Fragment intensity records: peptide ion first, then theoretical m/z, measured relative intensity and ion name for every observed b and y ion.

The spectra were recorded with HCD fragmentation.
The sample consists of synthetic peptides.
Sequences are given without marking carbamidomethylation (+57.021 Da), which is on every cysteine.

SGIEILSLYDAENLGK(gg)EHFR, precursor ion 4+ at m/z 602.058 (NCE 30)
145.061(4) [b2]
175.119(8) [y1]
258.145(12) [b3]
322.187(13) [y2]
387.187(28) [b4]
415.717(2) [y5^2]
438.890(1) [y10^3]
444.228(15) [y6^2]
459.246(13) [y3]
500.271(25) [b5]
500.770(10) [y7^2]
531.587(11) [y12^3]
557.791(28) [y8^2]
569.281(20) [y13^3]
588.289(17) [y4]
598.292(2) [y14^3]
622.313(23) [y9^2]
657.831(58) [y10^2]
700.388(14) [b7]
715.345(100) [y11^2]
796.876(98) [y12^2]
813.472(4) [b8]
830.427(6) [y5]
853.418(24) [y13^2]
887.448(39) [y6]
896.934(42) [y14^2]
953.476(14) [y15^2]
1000.532(9) [y7]
1074.540(2) [y17^2]
1114.575(10) [y8]
1243.618(3) [y9]

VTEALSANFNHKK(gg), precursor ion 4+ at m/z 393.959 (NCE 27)
131.081(21) [y1^2]
201.123(62) [b2]
261.156(13) [y1]
320.680(5) [y4^2]
330.166(22) [b3]
389.251(20) [y2]
394.214(49) [y5^2]
401.203(46) [b4]
415.223(9) [y10^3]
451.236(42) [y6^2]
458.237(12) [y11^3]
486.754(42) [y7^2]
514.287(5) [b5]
526.310(21) [y3]
530.270(100) [y8^2]
586.812(13) [y9^2]
622.331(23) [y10^2]
640.353(26) [y4]
787.421(16) [y5]
901.464(10) [y6]
1059.533(6) [y8]

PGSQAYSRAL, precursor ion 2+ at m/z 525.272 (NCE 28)
155.081(42) [b2]
242.114(33) [b3]
370.172(33) [b4]
424.206(17) [b8^2]
441.209(17) [b5]
446.272(33) [y4]
459.725(25) [b9^2]
609.336(83) [y5]
680.373(100) [y6]
808.431(33) [y7]
895.463(58) [y8]
952.485(100) [y9]

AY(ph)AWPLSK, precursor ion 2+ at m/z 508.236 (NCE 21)
147.113(13) [y1]
234.145(17) [y2]
315.074(48) [b2]
347.229(5) [y3]
386.111(48) [b3]
444.282(100) [y4]
572.190(40) [b4]
630.361(22) [y5]
669.243(4) [b5]
701.398(54) [y6]
782.327(6) [b6]
869.359(7) [b7]
944.428(12) [y7]

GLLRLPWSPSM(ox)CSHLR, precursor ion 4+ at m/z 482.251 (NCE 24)
171.113(7) [b2]
175.119(2) [y1]
277.195(1) [b5^2]
288.203(2) [y2]
325.721(12) [b6^2]
335.153(28) [y8^3]
364.164(9) [y9^3]
410.184(3) [y6^2]
418.761(10) [b7^2]
440.298(4) [b4]
453.700(8) [y7^2]
458.541(7) [y11^3]
462.277(21) [b8^2]
502.226(100) [y8^2]
512.294(2) [y4]
545.742(51) [y9^2]
548.270(10) [y13^3]
553.382(11) [b5]
585.964(70) [y14^3]
638.782(6) [y10^2]
672.325(4) [y5]
687.308(2) [y11^2]
819.360(2) [y6]
836.514(6) [b7]
906.392(3) [y7]
923.546(6) [b8]
1003.445(2) [y8]

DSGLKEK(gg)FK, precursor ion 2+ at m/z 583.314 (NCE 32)
147.113(28) [y1]
203.066(9) [b2]
260.088(26) [b3]
294.181(17) [y2]
373.172(9) [b4]
397.232(18) [y5^2]
453.774(16) [y6^2]
482.285(44) [y7^2]
525.801(100) [y8^2]
536.319(26) [y3]
630.309(13) [b6]
665.362(53) [y4]
793.457(79) [y5]
872.447(12) [b7]
906.541(10) [y6]
963.562(22) [y7]
1019.516(15) [b8]

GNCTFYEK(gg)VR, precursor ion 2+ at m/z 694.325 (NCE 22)
172.072(8) [b2]
175.119(26) [y1]
274.187(15) [y2]
332.102(28) [b3]
433.150(12) [b4]
516.325(19) [y3]
580.218(14) [b5]
608.793(77) [y8^2]
645.368(47) [y4]
665.814(9) [y9^2]
743.282(9) [b6]
808.431(100) [y5]
872.324(6) [b7]
955.500(77) [y6]
1056.547(62) [y7]
1114.462(10) [b8]
1213.531(17) [b9]
1216.578(14) [y8]

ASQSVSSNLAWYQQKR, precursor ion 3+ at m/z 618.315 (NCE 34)
159.076(17) [b2]
175.119(24) [y1]
287.135(5) [b3]
303.214(10) [y2]
361.701(5) [y5^2]
374.167(6) [b4]
431.272(16) [y3]
454.741(12) [y6^2]
473.235(12) [b5]
490.259(15) [y7^2]
546.801(11) [y8^2]
559.331(35) [y4]
603.823(11) [y9^2]
647.339(21) [y10^2]
690.855(63) [y11^2]
722.394(72) [y5]
740.389(22) [y12^2]
783.905(33) [y13^2]
839.913(10) [b15^2]
847.934(2) [y14^2]
874.427(2) [b9]
891.450(8) [y15^2]
908.474(100) [y6]
979.511(84) [y7]
1092.595(15) [y8]
1206.638(9) [y9]
1293.670(6) [y10]
1380.702(13) [y11]
1479.770(1) [y12]

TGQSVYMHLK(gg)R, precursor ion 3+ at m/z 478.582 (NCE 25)
159.076(22) [b2]
175.119(3) [y1]
287.135(7) [b3]
334.204(9) [y4^2]
374.167(2) [b4]
399.724(7) [y5^2]
417.257(3) [y2]
473.235(12) [b5]
481.255(34) [y6^2]
530.341(10) [y3]
530.790(24) [y7^2]
574.306(100) [y8^2]
630.314(22) [b10^2]
638.335(35) [y9^2]
666.846(61) [y10^2]
798.440(10) [y5]
961.504(11) [y6]
1060.572(2) [y7]
1147.604(3) [y8]

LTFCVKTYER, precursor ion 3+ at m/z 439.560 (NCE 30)
175.119(16) [y1]
215.139(12) [b2]
304.162(5) [y2]
348.687(3) [y5^2]
398.222(5) [y6^2]
467.225(14) [y3]
478.237(76) [y7^2]
551.771(100) [y8^2]
568.273(50) [y4]
602.295(96) [y9^2]
696.367(65) [y5]
795.436(55) [y6]
955.467(43) [y7]